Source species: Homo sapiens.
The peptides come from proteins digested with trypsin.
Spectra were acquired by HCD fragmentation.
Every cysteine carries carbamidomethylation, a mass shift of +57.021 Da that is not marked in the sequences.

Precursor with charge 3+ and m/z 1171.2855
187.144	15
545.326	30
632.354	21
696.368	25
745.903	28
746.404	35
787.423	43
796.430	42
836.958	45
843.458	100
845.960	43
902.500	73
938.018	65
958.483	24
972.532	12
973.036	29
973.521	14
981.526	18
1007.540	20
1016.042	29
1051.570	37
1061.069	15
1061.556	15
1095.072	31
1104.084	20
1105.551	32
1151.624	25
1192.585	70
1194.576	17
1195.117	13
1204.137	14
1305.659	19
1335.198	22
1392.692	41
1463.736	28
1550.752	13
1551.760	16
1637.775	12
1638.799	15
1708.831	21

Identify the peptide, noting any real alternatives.
TILDELVQRGHEVTVLASSASISFDPNSPSTLK, almost certain, 99%

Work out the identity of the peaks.
a2 = 187.144 | y5 = 545.326 | y6 = 632.354 | b12^2 = 696.368 | b13^2 = 745.903 | y7 = 746.404 | b14-H2O^2 = 787.423 | b14^2 = 796.430 | b15-H2O^2 = 836.958 | y8 = 843.458 | b15^2 = 845.960 | b16^2 = 902.500 | b17^2 = 938.018 | y9 = 958.483 | b18-H2O^2 = 972.532 | b18-NH3^2 = 973.036 | b18^2 = 981.526 | b19-H2O^2 = 1016.042 | b9-NH3 = 1051.570 | y21^2 = 1061.069 | b21-H2O^2 = 1095.072 | b21^2 = 1104.084 | y10 = 1105.551 | b22-H2O^2 = 1151.624 | y11 = 1192.585 | b23-H2O^2 = 1195.117 | b23^2 = 1204.137 | y12 = 1305.659 | b25^2 = 1335.198 | y13 = 1392.692 | y14 = 1463.736 | y15 = 1550.752 | y15 isotope = 1551.760 | y16 = 1637.775 | y17 = 1708.831